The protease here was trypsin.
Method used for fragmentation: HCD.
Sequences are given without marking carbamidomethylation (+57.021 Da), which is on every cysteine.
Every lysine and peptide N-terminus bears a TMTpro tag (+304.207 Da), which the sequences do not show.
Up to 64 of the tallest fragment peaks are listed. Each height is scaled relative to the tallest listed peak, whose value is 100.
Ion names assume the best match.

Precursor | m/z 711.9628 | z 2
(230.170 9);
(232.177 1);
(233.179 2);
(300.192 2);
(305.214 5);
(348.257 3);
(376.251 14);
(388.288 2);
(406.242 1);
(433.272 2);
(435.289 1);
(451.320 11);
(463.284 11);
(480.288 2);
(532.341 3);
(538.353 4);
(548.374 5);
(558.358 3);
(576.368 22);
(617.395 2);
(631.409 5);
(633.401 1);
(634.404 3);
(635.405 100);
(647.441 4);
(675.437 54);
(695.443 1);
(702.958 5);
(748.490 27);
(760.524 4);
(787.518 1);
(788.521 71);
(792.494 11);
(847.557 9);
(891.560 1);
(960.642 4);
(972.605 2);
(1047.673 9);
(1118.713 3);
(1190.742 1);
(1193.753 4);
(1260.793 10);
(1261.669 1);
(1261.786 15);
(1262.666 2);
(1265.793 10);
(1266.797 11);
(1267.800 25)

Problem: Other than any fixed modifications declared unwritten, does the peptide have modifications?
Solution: Modifications to report: none.

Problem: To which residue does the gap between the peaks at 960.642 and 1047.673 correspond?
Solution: A residue mass of 87.032, that of serine (S), matches the observed gap of 87.031.

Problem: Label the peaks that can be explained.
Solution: y1 +K 451.320 | y2 +S 538.353 | y3 +P 635.405 | y4 +I 748.490 | y5 +V 847.557 | y6 +L 960.642 | y7 +S 1047.673 | b1 +A 376.251 | b2 +S 463.284 | b3 +L 576.368 | b4 +V 675.437 | b5 +I 788.521 | b7 +PS 972.605 | y3-H2O 617.395 | b3-H2O 558.358 | a1 348.257 | a2 435.289 | a3 548.374 | a4 647.441 | a5 760.524 | precursor-H2O++ 702.958 | int SLV 300.192 | cleaved tag 305.214

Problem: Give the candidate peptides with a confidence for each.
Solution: ASLVIPSK, probability 0.99